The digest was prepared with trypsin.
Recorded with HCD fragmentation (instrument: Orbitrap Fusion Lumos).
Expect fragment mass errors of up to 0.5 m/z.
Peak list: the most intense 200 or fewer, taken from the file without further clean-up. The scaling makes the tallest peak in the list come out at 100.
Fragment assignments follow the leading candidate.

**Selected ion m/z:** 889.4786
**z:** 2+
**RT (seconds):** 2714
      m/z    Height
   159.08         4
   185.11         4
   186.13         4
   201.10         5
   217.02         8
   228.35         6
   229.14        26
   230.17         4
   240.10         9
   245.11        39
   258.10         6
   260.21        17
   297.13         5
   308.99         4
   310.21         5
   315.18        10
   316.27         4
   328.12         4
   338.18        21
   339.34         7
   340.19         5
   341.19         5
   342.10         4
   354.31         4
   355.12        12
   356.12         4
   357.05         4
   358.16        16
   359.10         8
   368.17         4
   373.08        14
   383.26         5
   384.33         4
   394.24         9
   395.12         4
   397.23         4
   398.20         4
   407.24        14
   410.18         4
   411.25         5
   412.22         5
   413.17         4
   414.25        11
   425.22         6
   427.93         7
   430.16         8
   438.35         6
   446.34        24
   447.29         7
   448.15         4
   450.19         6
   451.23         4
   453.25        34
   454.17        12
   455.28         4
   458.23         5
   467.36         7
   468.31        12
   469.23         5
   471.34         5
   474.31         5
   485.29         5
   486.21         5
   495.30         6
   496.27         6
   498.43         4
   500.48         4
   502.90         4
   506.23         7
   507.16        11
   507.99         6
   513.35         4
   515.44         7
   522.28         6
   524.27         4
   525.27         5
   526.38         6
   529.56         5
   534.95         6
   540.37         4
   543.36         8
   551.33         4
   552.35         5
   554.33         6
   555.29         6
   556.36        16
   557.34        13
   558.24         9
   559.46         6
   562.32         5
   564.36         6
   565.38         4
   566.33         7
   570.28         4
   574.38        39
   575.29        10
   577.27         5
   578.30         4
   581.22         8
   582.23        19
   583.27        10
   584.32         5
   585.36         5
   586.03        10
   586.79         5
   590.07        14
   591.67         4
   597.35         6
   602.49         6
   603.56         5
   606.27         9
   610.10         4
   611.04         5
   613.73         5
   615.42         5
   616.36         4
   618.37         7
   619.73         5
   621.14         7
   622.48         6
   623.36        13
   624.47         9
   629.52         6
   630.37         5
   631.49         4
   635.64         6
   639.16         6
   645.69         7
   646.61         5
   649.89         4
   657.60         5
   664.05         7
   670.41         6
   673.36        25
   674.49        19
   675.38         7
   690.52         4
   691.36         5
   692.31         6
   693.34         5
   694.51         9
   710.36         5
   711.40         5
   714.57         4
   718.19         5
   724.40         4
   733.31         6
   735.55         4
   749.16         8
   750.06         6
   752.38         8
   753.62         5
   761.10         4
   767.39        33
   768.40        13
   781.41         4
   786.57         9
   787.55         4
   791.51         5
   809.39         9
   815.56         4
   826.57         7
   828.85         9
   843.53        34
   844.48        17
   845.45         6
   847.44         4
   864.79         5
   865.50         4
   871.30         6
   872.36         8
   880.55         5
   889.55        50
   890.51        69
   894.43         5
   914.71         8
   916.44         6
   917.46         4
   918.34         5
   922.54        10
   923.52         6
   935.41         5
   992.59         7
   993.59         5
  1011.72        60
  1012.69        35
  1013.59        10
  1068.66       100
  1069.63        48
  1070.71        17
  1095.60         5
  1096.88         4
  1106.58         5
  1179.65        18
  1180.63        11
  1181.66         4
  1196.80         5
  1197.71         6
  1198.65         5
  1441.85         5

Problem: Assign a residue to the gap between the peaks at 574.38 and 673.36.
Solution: The gap amounts to 98.98; the matching residue is valine (V) at residue mass 99.07.

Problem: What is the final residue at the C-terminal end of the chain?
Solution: K, lysine.

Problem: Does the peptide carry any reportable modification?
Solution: Yes. On the peptide: cyclisation to pyroglutamate on the N-terminus.

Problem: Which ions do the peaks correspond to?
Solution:
ion	m/z
y2 +IK	260.21
y3 +W	446.34
y4 +Q	574.38
y5 +V	673.36
y6 +L	786.57
y7 +G	843.53
y8 +A	914.71
y9 +P	1011.72
y10 +G	1068.66
y11 +Q	1196.80
b3 +(pyro)-QIL	338.18
b4 +D	453.25
b5 +E	582.23
b6 +Q	710.36
b7 +G	767.39
b9 +PA	935.41
y4-H2O	556.36
y11-NH3	1179.65
b5-H2O	564.36
b6-H2O	692.31
b8-NH3	847.44
a3	310.21
a4	425.22
a5	554.33
imm(W)	159.08
y3 isotope	447.29
b4 isotope	454.17
y4 isotope	575.29
b7 isotope	768.40
y6 isotope	787.55
y7 isotope	844.48
y9 isotope	1012.69
y10 isotope	1069.63
y11-NH3 isotope	1180.63

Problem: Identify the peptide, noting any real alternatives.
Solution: {"(pyro)-QILDEQGPAGLVQWIK": "99%"}

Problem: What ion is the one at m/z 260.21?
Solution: m/z 260.21 is labelled y2, which refers to the last 2 residues (IK), charge 1+.

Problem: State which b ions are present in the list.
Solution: b3, b4, b5, b6, b7 and b9.

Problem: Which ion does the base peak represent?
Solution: The peak at m/z 1068.66 comes from y10, that is, the last 10 residues (GPAGLVQWIK), charge 1+.